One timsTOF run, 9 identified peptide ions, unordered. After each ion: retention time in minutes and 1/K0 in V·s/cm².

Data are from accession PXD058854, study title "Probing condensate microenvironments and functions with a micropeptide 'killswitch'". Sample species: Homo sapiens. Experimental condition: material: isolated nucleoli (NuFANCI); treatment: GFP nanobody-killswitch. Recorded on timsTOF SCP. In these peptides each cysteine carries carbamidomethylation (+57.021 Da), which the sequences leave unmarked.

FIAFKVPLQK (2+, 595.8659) RT 39.5 min; 1/K0 = 0.938
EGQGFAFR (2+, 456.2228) RT 25.0 min; 1/K0 = 0.781
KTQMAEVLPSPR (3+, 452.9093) RT 25.1 min; 1/K0 = 0.764
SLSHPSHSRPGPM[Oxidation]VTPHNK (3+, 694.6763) RT 11.2 min; 1/K0 = 0.889
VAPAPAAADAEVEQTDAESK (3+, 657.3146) RT 23.3 min; 1/K0 = 0.922
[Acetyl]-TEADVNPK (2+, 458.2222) RT 15.2 min; 1/K0 = 0.791
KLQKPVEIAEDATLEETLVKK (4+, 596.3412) RT 35.7 min; 1/K0 = 0.911
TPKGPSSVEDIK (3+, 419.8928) RT 16.9 min; 1/K0 = 0.772
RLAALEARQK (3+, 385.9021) RT 13.0 min; 1/K0 = 0.710